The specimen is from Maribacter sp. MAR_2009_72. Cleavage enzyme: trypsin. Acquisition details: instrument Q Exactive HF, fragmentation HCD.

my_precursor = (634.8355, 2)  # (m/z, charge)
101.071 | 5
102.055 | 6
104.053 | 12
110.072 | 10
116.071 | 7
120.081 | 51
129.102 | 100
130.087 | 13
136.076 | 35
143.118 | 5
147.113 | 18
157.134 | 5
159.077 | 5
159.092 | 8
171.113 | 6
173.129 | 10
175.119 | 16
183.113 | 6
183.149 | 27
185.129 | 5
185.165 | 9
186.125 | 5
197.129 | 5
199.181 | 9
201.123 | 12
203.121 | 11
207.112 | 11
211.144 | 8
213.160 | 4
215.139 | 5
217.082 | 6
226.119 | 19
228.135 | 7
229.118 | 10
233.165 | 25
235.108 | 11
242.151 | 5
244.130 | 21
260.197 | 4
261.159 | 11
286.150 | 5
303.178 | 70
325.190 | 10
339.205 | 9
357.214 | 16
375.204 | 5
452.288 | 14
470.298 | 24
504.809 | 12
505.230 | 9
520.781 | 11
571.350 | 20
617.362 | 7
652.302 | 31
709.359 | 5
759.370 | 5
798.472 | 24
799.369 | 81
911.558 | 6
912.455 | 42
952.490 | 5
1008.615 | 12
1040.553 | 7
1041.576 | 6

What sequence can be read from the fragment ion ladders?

The uncharged mass of the precursor at m/z 634.8355 (2+) is 1267.656 Da.

The y ladder begins at 19.018 (water plus a proton) and is read from the C-terminus:
y1 175.119: +156.101 = R
y2 303.178: +128.059 = Q
y4 505.230: +202.052 = a gap that fits D + S (order open)
y5 652.302: +147.072 = F
y6 799.369: +147.067 = F
y7 912.455: +113.086 = L/I
y8 1040.553: +128.098 = K
The gap from the last y ion to the whole peptide (MH+) is 228.11, which corresponds to a gap that fits D + L/I, or E + V, or M + P (order open)

From a start of one proton (1.007), the b ions read from the N-terminal end:
b2 229.118: +228.111 = a gap that fits D + L/I, or E + V, or M + P (order open)
b3 357.214: +128.096 = K
b4 470.298: +113.084 = L/I
b5 617.362: +147.064 = F

These singly charged ions give only part of the sequence: (228.111 Da)KLFF(202.052 Da)QR. Leu and Ile weigh the same, so both are written L.

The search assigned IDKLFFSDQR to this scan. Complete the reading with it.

228.111 Da is ID, whose residues add up to 228.111.
202.052 Da is SD, whose residues add up to 202.059.
The whole peptide comes to 1267.656 Da, against 1267.656 measured.

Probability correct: 99%
Explained peaks:
799.369 y6
303.178 y2
120.081 imm F
912.455 y7
652.302 y5
233.165 internal LF-CO
470.298 b4
244.130 internal DK
357.214 b3
175.119 y1
452.288 b4-H2O
201.123 a2
235.108 internal FS
261.159 internal LF
520.781 y8²⁺
207.112 internal FS-CO
229.118 b2
339.205 b3-H2O
505.230 y4
1040.553 y8
617.362 b5
286.150 y2-NH3
101.071 imm Q